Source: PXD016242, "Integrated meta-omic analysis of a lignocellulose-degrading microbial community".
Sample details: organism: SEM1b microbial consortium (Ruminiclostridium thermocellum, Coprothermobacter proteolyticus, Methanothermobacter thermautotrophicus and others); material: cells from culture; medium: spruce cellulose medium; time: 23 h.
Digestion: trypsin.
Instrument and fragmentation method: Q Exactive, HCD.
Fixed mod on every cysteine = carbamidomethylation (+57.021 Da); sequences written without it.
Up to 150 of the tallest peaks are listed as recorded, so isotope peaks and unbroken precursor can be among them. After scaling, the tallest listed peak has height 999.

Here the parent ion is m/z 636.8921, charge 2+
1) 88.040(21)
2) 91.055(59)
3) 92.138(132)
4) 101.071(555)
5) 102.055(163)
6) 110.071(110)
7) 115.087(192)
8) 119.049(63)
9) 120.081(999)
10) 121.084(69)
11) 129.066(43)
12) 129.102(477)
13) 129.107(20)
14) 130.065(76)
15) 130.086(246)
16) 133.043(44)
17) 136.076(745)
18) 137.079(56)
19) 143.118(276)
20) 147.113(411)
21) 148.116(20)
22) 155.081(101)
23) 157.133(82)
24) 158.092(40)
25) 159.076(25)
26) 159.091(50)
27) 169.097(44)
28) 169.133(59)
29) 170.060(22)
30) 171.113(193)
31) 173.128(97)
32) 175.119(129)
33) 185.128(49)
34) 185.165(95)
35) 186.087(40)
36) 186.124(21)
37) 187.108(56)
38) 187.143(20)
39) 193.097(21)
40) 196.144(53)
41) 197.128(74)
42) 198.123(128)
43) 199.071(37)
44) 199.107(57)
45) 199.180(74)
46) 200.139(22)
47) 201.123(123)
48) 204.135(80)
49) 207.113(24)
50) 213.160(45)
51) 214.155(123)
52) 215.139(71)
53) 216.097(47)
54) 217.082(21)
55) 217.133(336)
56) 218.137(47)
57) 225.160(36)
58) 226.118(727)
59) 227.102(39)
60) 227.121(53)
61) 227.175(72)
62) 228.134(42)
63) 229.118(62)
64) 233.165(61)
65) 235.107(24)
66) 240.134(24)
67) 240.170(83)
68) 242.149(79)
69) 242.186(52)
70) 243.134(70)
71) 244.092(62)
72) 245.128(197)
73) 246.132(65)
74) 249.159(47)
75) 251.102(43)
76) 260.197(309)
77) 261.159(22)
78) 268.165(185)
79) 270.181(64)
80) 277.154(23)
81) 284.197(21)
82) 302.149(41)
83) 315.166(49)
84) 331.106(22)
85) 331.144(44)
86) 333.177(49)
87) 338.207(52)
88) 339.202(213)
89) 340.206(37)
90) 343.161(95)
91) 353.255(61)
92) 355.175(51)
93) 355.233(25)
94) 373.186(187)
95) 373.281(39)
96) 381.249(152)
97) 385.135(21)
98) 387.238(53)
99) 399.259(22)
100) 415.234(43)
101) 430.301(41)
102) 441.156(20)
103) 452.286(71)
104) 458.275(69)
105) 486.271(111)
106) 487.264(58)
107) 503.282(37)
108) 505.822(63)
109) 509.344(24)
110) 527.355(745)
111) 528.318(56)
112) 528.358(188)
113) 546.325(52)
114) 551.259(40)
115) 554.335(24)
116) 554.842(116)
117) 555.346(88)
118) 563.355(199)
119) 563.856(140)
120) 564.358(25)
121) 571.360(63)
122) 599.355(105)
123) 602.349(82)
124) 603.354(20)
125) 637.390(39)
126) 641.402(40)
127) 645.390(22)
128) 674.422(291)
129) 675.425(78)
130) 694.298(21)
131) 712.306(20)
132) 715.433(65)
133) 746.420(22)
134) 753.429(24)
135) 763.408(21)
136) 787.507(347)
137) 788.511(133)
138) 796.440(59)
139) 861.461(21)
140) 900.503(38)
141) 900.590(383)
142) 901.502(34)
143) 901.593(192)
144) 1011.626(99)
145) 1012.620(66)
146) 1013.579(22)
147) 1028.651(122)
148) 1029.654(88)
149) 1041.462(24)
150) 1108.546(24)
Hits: {"FPQILFPGILK": "firm"}
PTMs: none
Formula: C65H101N13O13
Calculated mass: 1271.7642 Da
Precursor mass error: +4.3 ppm
Matched intensity: 55%
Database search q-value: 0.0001
From protein: Uncharacterized protein (Cthe_2576, A3DIJ7)
Position in protein: 156-166
Species: Acetivibrio thermocellus
Observed mass: 1271.770 Da
Ion assignments:
101.071,imm. Q
120.081,imm. F
121.084,imm. F 13C
129.102,y1-H2O+
130.086,y1-NH3+
147.113,y1+
148.116,y1+ 13C
217.133,a2+
218.137,a2+ 13C
242.186,y2-H2O+
245.128,b2+
246.132,b2+ 13C
260.197,y2+
268.165,PGI internal
284.197,GIL internal
302.149,FPG internal
339.202,PQI internal
340.206,PQI internal 13C
355.175,b3-H2O+
355.233,QIL internal
373.186,b3+
373.281,y3+
381.249,PGIL internal
415.234,LFPG internal
430.301,y4+
452.286,PQIL internal
458.275,a4+
486.271,b4+
527.355,y5+
528.358,y5+ 13C
554.842,y10-NH3++
555.346,y10-NH3++ 13C
563.355,y10++
563.856,y10++ 13C
564.358,y10++ 13C2
571.360,a5+
599.355,b5+
674.422,y6+
675.425,y6+ 13C
746.420,b6+
787.507,y7+
788.511,y7+ 13C
900.503,b8+
900.590,y8+
901.502,b8+ 13C
901.593,y8+ 13C
1011.626,y9-NH3+
1012.620,y9-NH3+ 13C
1013.579,b9+
1028.651,y9+
1029.654,y9+ 13C